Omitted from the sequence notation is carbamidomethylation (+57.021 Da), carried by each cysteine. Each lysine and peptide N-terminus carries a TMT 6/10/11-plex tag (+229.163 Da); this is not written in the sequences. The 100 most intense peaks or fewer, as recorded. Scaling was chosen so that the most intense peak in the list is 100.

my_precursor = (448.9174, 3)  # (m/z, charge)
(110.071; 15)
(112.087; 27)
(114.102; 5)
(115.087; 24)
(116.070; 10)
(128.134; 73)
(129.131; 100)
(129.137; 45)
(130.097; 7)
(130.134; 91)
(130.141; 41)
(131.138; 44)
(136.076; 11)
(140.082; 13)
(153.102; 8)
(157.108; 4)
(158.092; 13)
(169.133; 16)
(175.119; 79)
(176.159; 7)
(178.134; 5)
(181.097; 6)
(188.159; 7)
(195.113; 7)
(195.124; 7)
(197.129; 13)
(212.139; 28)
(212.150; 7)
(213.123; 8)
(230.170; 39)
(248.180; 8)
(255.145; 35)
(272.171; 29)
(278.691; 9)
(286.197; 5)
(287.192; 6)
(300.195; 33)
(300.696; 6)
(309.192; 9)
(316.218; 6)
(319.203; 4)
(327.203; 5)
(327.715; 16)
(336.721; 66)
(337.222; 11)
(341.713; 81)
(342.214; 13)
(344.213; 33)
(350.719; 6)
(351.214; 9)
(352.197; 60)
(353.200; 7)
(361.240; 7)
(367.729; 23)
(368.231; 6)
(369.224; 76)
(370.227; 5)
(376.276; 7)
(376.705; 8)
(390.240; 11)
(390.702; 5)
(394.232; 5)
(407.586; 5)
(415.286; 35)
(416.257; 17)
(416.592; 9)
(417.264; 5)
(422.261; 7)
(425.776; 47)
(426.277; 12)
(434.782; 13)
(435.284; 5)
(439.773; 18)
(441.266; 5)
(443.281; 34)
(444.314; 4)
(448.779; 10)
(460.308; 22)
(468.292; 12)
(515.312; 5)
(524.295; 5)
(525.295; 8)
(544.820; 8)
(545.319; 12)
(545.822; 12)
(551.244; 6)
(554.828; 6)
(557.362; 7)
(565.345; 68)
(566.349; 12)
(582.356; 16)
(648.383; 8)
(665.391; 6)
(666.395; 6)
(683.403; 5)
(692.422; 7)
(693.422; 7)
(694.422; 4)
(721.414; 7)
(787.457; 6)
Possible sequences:
1. GGVRT[Phospho]PVPPR	high
Modifications: phosphorylation on T5
Intensity explained: 67%
Cleavages seen: 9 of 9
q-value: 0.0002
Residues the ladder does not order: none
Marked peaks: 175.119 -> y1 | 272.171 -> y2 | 369.224 -> y3 | 468.292 -> y4 | 565.345 -> y5 | 287.192 -> b1 | 344.213 -> b2 | 443.281 -> b3 | 300.195 -> b4^2 | 390.702 -> b5^2 | 157.108 -> y1-H2O | 158.092 -> y1-NH3 | 255.145 -> y2-NH3 | 351.214 -> y3-H2O | 352.197 -> y3-NH3 | 648.383 -> y6-H3PO4 | 582.356 -> b4-NH3 | 341.713 -> b5-H3PO4^2 | 390.240 -> b6-H3PO4^2 | 439.773 -> b7-H3PO4^2 | 316.218 -> a2 | 415.286 -> a3 | 416.257 -> precursor-H3PO4^3 | 169.133 -> PV-CO internal | 195.113 -> PP internal | 197.129 -> PV internal | 112.087 -> imm. R-NH3 | 230.170 -> tag ion | 128.134 -> reporter | 129.131 -> reporter | 129.137 -> reporter | 130.134 -> reporter | 130.141 -> reporter | 131.138 -> reporter | 300.696 -> b4^2+i | 342.214 -> b5-H3PO4^2+i | 353.200 -> y3-NH3+i | 370.227 -> y3+i | 416.592 -> precursor-H3PO4^3+i | 566.349 -> y5+i

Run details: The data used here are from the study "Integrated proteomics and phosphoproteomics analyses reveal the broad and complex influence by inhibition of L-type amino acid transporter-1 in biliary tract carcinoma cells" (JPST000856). Organism(s): Homo sapiens. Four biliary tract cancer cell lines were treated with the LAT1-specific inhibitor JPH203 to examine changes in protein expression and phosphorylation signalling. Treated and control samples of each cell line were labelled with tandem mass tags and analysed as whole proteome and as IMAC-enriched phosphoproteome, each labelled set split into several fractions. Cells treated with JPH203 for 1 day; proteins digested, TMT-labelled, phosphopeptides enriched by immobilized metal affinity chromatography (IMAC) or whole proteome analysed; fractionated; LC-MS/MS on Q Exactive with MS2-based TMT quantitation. Sample details: strain: KKU-213; material: biliary tract cancer cells; extract: IMAC phosphopeptide enrichment. Protease: trypsin. The data come from Q Exactive.